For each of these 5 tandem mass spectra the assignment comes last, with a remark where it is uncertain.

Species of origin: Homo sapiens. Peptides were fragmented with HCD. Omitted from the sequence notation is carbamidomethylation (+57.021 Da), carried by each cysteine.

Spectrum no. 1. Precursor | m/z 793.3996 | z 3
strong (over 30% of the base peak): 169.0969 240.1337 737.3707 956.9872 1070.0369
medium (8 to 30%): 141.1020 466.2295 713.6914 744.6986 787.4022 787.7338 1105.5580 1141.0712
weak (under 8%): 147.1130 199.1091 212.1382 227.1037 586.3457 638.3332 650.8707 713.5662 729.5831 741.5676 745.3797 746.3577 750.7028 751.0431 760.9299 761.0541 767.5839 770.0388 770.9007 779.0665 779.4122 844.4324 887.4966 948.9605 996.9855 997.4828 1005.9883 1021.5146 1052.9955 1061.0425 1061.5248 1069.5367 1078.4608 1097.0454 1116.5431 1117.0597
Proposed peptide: PAAPEPEEQEERKPSATQQKK
Estimated probability: 0.99
Ions assigned: 141.1020 (a2); 147.1130 (y1); 169.0969 (b2); 199.1091 (PE-CO internal); 212.1382 (a3); 227.1037 (PE internal); 240.1337 (b3); 466.2295 (b5); 586.3457 (y10++); 650.8707 (y11++); 713.6914 (y18+++); 737.3707 (y19+++); 746.3577 (b13++); 761.0541 (y20+++); 770.9007 (y13-NH3++); 779.4122 (y13++); 787.4022 (precursor-H2O+++); 787.7338 (precursor-NH3+++); 887.4966 (y8); 956.9872 (y16++); 1021.5146 (y17++); 1061.0425 (y18-H2O++); 1061.5248 (y18-NH3++); 1070.0369 (y18++); 1078.4608 (b10); 1097.0454 (y19-NH3++); 1105.5580 (y19++); 1116.5431 (b20++); 1141.0712 (y20++)

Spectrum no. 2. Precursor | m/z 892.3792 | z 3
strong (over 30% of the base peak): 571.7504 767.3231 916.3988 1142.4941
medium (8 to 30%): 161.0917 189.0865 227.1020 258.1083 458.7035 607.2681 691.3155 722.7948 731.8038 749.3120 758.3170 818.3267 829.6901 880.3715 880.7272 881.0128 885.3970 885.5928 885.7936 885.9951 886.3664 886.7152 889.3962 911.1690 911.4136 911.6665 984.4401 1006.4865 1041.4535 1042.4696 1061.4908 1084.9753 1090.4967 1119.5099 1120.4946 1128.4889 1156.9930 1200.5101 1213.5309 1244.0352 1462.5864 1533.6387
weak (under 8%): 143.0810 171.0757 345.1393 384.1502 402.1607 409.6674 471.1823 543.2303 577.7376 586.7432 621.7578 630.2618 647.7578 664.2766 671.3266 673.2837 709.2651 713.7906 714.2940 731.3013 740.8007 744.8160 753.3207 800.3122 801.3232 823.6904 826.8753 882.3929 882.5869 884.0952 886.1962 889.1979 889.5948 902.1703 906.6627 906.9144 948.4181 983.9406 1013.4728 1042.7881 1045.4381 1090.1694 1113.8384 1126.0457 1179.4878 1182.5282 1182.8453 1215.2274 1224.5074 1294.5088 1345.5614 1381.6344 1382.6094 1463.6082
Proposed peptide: STSSGSSDADQRDPAAPEPEEQEER
Estimated probability: 0.99
Ions assigned: 143.0810 (AA internal); 161.0917 (a2); 171.0757 (b2-H2O); 189.0865 (b2); 227.1020 (PE internal); 258.1083 (b3-H2O); 345.1393 (b4-H2O); 402.1607 (b5-H2O); 458.7035 (y7++); 571.7504 (y9++); 607.2681 (y10++); 647.7578 (b13++); 673.2837 (y5-NH3); 691.3155 (y12++); 709.2651 (b8); 722.7948 (b15-H2O++); 731.8038 (b15++); 758.3170 (b16-H2O++); 767.3231 (b16++); 826.8753 (y14++); 829.6901 (y23+++); 880.3715 (b18++); 882.3929 (y15-NH3++); 886.3664 (precursor-H2O+++); 886.7152 (precursor-NH3+++); 916.3988 (y7); 948.4181 (y16++); 983.9406 (y17++); 984.4401 (y17++ isotope); 1041.4535 (y18++); 1045.4381 (y8); 1084.9753 (y19++); 1128.4889 (y20++); 1142.4941 (y9); 1156.9930 (y21++); 1179.4878 (b12); 1200.5101 (y22++); 1213.5309 (y10); 1244.0352 (y23++); 1294.5088 (b13); 1381.6344 (y12); 1462.5864 (b15); 1533.6387 (b16)

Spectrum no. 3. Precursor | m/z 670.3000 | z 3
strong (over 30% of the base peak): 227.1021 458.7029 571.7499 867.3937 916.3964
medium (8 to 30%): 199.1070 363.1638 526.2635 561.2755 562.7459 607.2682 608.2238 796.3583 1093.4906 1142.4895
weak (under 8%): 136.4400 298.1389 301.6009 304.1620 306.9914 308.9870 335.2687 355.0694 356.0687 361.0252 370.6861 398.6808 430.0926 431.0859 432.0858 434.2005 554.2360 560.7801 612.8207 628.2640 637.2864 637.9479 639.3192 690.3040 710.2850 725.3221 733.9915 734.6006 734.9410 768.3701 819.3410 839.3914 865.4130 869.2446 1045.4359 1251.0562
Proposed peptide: (ac)-ADQRDPAAPEPEEQEER
Estimated probability: 0.99
Ions assigned: 199.1070 (PE-CO internal); 227.1021 (PE internal); 298.1389 (APE internal); 304.1620 (y2); 363.1638 (b6++); 398.6808 (b7++); 434.2005 (b8++); 458.7029 (y7++); 562.7459 (y9-H2O++); 571.7499 (y9++); 607.2682 (y10++); 628.2640 (b5); 690.3040 (y5); 725.3221 (b6); 796.3583 (b7); 819.3410 (y6); 867.3937 (b8); 916.3964 (y7); 1045.4359 (y8); 1093.4906 (b10); 1142.4895 (y9)

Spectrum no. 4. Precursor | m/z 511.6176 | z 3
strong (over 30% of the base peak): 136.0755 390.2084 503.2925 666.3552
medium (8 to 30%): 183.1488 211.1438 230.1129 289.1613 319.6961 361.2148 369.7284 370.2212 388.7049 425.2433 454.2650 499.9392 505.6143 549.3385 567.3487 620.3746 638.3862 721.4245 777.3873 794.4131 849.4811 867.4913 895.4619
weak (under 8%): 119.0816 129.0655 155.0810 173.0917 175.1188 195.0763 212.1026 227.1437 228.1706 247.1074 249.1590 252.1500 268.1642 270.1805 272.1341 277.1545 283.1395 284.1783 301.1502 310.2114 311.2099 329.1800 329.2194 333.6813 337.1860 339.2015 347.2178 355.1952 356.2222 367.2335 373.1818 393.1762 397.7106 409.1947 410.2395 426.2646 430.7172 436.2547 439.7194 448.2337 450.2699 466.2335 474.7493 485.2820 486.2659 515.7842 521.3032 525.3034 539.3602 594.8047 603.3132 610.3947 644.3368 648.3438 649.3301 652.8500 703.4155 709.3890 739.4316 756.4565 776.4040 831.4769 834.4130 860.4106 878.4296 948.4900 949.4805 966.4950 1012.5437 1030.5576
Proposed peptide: PLVGSIATQYLTNR
Estimated probability: 0.99
Ions assigned: 136.0755 (Y immonium); 155.0810 (AT-H2O internal); 173.0917 (AT internal); 175.1188 (y1); 183.1488 (a2); 211.1438 (b2); 212.1026 (TQ-H2O internal); 230.1129 (TQ internal); 249.1590 (YL-CO internal); 252.1500 (y4++); 270.1805 (LVG internal); 272.1341 (y2-NH3); 277.1545 (YL internal); 283.1395 (ATQ-H2O internal); 289.1613 (y2); 301.1502 (ATQ internal); 310.2114 (b3); 329.1800 (LTN internal); 333.6813 (y5++); 367.2335 (b4); 373.1818 (y3-NH3); 388.7049 (y6-H2O++); 390.2084 (y3); 393.1762 (TQY internal); 397.7106 (y6++); 436.2547 (b5-H2O); 439.7194 (y7-NH3++); 448.2337 (y7++); 454.2650 (b5); 474.7493 (y8-H2O++); 485.2820 (y4-H2O); 486.2659 (y4-NH3); 503.2925 (y4); 505.6143 (precursor-H2O+++); 549.3385 (b6-H2O); 567.3487 (b6); 603.3132 (y11-H2O++); 610.3947 (a7); 620.3746 (b7-H2O); 638.3862 (b7); 648.3438 (y5-H2O); 649.3301 (y5-NH3); 652.8500 (y12-H2O++); 666.3552 (y5); 709.3890 (y13-H2O++); 721.4245 (b8-H2O); 739.4316 (b8); 776.4040 (y6-H2O); 777.3873 (y6-NH3); 794.4131 (y6); 849.4811 (b9-H2O); 867.4913 (b9); 878.4296 (y7-NH3); 895.4619 (y7); 948.4900 (y8-H2O); 949.4805 (y8-NH3); 966.4950 (y8); 1012.5437 (b10-H2O); 1030.5576 (b10)

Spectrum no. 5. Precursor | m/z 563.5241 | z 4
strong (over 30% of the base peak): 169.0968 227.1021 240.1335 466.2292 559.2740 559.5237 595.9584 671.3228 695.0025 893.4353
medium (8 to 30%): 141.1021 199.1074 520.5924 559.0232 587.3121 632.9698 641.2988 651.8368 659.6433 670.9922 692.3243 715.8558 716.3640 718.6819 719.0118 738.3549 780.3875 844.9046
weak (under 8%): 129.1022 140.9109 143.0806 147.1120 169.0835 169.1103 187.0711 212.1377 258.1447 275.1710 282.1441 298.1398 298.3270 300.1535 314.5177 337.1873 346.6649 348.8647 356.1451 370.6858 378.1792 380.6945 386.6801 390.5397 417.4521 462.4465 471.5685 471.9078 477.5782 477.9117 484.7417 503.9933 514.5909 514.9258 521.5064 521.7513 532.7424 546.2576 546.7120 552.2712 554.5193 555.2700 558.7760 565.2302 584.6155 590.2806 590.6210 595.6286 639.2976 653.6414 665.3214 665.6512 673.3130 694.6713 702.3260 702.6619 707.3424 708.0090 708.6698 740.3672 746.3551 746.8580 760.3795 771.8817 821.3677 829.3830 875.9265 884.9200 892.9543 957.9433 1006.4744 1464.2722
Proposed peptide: PAAPEPEEQEERKPSATQ(deam)QK
Estimated probability: 0.80
Also possible: PAAPEPEEQEERKPSATQQ(deam)K [0.20]
The peaks do not settle the modification site.
Ions assigned (first sequence): 129.1022 (y1-H2O); 141.1021 (a2); 143.0806 (AA internal); 147.1120 (y1); 169.0968 (b2); 199.1074 (PE-CO internal); 212.1377 (a3); 227.1021 (PE internal); 240.1335 (b3); 258.1447 (y2-NH3); 275.1710 (y2); 298.1398 (APE internal); 337.1873 (b4); 348.8647 (y9+++); 356.1451 (EPE internal); 380.6945 (y7++); 466.2292 (b5); 477.5782 (y12+++); 477.9117 (y12+++ isotope); 520.5924 (y13+++); 521.5064 (y18++++); 559.0232 (precursor-H2O++++); 559.2740 (b15+++); 587.3121 (y10++); 595.9584 (y15+++); 651.8368 (y11++); 659.6433 (b18+++); 671.3228 (y17+++); 673.3130 (b12-H2O++); 692.3243 (b7); 695.0025 (y18+++); 702.3260 (b19+++); 702.6619 (b19+++ isotope); 707.3424 (y12-NH3++); 715.8558 (y12++); 716.3640 (y12++ isotope); 718.6819 (y19+++); 719.0118 (y19+++ isotope); 746.3551 (b13++); 746.8580 (b13++ isotope); 760.3795 (y7); 771.8817 (y13-NH3++); 780.3875 (y13++); 821.3677 (b8); 829.3830 (b15-H2O++); 844.9046 (y14++); 884.9200 (y15-NH3++); 893.4353 (y15++); 957.9433 (y16++); 1006.4744 (y17++)